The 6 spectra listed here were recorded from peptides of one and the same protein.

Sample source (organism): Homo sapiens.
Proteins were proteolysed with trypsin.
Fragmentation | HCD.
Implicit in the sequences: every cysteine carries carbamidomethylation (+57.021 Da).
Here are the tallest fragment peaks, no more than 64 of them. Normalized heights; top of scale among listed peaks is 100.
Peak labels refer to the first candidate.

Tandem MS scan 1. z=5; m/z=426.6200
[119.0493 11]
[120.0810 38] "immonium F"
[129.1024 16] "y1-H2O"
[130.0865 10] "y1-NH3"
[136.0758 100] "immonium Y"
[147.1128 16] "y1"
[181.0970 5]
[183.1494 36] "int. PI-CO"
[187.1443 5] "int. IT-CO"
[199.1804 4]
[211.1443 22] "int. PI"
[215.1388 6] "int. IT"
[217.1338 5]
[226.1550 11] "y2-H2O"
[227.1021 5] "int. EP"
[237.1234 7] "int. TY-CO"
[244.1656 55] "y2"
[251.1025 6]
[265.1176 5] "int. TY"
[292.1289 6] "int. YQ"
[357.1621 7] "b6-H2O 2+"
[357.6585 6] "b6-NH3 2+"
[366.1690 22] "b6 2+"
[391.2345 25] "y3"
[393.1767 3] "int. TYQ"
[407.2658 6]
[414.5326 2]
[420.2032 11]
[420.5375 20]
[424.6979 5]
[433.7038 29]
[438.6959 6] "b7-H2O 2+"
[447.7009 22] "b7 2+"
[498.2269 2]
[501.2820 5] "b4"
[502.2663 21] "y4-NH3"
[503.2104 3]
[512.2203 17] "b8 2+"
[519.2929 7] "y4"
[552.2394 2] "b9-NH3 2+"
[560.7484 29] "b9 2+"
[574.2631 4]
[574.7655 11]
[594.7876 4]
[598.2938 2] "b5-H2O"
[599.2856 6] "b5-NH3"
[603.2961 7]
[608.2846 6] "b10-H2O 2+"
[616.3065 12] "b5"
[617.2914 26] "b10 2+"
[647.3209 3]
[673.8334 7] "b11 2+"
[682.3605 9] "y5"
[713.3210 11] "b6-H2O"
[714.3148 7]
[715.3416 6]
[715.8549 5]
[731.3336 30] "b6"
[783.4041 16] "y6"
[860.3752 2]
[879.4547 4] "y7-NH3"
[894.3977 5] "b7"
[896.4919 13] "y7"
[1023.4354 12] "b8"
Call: KRSEDDYEPIITYQFPK
Certainty: 90%

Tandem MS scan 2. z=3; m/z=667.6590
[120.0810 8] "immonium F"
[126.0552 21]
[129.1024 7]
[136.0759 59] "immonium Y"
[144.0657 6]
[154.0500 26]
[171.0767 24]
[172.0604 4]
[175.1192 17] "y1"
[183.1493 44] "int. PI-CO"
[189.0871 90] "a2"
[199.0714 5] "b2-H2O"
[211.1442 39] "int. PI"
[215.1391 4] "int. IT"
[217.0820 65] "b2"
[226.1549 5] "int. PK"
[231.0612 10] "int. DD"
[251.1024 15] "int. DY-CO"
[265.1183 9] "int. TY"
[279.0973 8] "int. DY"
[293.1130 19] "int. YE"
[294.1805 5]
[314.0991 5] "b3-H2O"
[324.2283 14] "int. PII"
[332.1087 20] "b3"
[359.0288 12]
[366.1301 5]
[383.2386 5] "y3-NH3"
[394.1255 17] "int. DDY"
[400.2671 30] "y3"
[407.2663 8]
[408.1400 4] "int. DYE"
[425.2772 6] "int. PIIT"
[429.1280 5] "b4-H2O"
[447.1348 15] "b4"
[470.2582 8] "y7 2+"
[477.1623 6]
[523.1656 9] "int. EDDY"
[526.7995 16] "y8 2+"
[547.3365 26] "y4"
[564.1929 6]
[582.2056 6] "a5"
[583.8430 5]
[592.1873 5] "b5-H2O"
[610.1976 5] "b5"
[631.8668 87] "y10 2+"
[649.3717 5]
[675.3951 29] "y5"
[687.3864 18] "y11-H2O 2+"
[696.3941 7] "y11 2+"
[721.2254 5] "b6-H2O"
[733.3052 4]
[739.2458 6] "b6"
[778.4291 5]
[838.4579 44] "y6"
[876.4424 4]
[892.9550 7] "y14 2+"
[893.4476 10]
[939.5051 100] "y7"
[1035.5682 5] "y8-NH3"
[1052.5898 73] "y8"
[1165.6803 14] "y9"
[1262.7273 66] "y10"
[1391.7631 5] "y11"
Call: SEDDYEPIITYQFPKR
Certainty: 99%

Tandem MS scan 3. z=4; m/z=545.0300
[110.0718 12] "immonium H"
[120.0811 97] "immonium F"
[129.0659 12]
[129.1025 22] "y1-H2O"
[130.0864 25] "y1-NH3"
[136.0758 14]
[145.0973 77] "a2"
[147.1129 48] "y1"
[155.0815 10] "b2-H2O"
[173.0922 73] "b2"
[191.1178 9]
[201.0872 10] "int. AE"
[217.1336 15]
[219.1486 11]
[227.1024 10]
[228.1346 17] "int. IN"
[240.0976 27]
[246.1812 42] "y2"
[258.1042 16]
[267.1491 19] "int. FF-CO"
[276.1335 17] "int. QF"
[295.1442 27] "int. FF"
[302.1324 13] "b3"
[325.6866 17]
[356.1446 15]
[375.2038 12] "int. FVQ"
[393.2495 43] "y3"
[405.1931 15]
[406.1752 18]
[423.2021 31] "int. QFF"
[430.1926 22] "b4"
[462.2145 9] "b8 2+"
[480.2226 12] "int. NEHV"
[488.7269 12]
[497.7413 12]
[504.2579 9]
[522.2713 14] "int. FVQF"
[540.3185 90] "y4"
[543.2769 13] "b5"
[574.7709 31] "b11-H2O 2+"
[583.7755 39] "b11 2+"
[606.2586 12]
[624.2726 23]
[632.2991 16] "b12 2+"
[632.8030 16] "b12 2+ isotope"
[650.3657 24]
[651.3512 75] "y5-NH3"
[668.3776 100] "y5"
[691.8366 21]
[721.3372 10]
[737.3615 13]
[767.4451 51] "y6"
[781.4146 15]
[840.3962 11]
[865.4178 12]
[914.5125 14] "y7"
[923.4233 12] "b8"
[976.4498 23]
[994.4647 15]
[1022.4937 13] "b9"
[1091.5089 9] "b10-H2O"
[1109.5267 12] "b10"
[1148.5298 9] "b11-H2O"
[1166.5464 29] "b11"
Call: TAEQINEHVSGPFVQFFVK
Certainty: 99%

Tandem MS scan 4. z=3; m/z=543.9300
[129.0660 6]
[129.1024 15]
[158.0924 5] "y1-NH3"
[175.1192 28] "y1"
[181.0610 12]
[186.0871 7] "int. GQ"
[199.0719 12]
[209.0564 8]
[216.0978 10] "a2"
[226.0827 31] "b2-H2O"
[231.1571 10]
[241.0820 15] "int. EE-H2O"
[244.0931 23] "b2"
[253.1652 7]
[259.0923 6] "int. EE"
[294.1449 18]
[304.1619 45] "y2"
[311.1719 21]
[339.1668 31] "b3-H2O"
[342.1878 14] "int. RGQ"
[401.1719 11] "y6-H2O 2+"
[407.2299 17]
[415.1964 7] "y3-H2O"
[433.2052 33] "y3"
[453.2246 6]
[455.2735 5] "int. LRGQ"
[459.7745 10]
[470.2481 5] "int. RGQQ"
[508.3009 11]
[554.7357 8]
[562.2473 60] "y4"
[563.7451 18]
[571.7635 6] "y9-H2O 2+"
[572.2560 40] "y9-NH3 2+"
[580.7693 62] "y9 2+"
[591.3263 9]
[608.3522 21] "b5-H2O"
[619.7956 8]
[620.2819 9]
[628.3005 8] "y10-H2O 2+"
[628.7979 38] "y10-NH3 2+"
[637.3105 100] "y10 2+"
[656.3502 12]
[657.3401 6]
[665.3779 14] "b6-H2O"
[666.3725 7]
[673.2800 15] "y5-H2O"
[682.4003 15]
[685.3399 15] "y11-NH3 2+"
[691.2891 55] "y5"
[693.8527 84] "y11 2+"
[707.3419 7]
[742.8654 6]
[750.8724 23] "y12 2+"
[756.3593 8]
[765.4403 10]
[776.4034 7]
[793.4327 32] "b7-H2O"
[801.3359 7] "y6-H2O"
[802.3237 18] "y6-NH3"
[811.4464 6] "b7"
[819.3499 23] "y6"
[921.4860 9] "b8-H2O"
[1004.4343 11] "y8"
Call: ENLLRGQQEEEER
Certainty: 99%

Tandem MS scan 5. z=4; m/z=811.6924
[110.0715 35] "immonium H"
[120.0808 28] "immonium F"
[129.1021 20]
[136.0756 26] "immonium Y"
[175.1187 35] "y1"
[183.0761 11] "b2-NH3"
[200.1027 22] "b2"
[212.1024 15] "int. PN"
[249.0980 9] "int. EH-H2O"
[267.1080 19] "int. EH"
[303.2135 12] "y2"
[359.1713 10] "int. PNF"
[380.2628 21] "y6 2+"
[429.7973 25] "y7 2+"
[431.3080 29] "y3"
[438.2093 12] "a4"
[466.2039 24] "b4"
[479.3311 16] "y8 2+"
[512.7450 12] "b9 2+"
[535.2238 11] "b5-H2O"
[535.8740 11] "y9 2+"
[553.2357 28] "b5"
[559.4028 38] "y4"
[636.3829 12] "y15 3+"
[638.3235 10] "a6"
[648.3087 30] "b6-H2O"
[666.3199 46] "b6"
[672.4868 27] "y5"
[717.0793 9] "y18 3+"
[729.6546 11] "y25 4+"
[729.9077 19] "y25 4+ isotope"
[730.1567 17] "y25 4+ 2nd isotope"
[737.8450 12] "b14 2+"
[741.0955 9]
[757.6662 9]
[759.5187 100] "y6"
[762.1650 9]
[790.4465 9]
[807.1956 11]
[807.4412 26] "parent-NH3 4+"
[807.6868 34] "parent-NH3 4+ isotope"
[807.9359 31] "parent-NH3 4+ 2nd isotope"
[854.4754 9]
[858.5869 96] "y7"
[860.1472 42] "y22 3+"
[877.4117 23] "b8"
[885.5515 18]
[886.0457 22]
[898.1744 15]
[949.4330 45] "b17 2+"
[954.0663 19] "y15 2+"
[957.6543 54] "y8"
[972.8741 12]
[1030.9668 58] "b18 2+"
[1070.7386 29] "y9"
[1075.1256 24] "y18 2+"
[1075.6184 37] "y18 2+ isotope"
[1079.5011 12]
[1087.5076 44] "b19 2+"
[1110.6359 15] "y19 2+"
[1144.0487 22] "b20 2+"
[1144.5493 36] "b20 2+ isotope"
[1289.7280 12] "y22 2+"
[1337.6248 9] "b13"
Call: AQEHSLPNFAGGQHFFEYLLVVSLKKKR
Certainty: 99%

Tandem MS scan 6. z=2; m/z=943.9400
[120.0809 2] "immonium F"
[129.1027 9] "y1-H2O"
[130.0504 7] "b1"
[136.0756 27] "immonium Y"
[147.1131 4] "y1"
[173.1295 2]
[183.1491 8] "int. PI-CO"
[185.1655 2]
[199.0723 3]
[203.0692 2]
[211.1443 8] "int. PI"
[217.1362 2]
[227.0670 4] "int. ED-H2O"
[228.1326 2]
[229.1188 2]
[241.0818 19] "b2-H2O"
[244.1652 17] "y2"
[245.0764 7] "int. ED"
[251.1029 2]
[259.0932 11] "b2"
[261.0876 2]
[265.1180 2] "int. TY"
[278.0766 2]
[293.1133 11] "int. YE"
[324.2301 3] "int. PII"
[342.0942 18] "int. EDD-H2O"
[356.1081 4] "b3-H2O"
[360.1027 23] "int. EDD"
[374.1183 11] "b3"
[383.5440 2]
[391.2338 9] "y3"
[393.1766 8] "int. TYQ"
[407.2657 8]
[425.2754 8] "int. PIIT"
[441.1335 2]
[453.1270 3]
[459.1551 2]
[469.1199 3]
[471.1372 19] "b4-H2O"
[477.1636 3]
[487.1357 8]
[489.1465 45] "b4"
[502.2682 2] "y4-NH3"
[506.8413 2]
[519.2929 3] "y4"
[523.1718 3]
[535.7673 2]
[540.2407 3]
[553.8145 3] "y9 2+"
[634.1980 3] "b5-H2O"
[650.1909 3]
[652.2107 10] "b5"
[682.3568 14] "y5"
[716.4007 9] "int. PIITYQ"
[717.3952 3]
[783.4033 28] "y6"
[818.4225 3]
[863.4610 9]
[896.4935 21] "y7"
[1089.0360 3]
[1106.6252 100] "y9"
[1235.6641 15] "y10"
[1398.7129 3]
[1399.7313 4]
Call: [Acetyl]-SEDDYEPIITYQFPK
Certainty: 99%

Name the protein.
DENN domain-containing protein 2D (DENND2D, Q9H6A0).

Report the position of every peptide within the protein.
AQEHSLPNFAGGQHFFEYLLVVSLKKKR (39-66), KRSEDDYEPIITYQFPK (65-81), SEDDYEPIITYQFPK (67-81), SEDDYEPIITYQFPKR (67-82), ENLLRGQQEEEER (83-95), TAEQINEHVSGPFVQFFVK (367-385).

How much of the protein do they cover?
16% of the protein: 76 of 471 residues.